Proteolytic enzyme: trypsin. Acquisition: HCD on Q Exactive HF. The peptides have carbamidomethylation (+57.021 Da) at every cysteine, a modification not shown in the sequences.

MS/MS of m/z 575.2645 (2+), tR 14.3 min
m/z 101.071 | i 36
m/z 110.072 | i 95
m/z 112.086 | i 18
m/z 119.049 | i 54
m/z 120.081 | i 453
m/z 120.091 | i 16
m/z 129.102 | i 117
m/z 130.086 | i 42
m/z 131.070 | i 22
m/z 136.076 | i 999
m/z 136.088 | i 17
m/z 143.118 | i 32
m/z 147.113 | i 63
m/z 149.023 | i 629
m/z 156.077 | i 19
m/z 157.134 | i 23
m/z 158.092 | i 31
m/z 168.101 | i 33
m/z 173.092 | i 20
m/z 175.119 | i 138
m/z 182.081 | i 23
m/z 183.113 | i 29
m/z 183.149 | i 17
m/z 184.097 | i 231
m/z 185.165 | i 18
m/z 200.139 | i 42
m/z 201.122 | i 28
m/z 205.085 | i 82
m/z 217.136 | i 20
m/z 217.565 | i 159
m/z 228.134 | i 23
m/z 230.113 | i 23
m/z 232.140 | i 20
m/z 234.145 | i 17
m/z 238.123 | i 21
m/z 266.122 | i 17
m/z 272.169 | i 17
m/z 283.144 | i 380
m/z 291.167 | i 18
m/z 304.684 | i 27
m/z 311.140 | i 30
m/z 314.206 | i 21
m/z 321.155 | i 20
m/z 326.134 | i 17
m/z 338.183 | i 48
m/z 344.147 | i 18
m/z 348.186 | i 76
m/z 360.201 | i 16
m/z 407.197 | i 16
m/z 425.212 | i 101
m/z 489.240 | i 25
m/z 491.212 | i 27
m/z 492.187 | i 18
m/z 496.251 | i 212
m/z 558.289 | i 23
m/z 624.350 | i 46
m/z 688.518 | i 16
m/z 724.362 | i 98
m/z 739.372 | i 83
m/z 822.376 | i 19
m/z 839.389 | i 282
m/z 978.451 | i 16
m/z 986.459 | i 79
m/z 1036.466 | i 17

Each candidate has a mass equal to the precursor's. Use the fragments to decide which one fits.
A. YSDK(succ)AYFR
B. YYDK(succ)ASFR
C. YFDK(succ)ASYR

Option: C; peptide: YFDK(succ)ASYR.

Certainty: 0.99
Identified fragments:
136.076,imm Y
120.081,imm F
283.144,a(2)
839.389,y(6)
496.251,y(4)
175.119,y(1)
425.212,y(3)
724.362,y(5)
986.459,y(7)
338.183,y(2)
158.092,y(1)-17
311.140,b(2)
491.212,FDK(succ) internal
321.155,y(2)-17
112.086,imm R-17
344.147,DK(succ) internal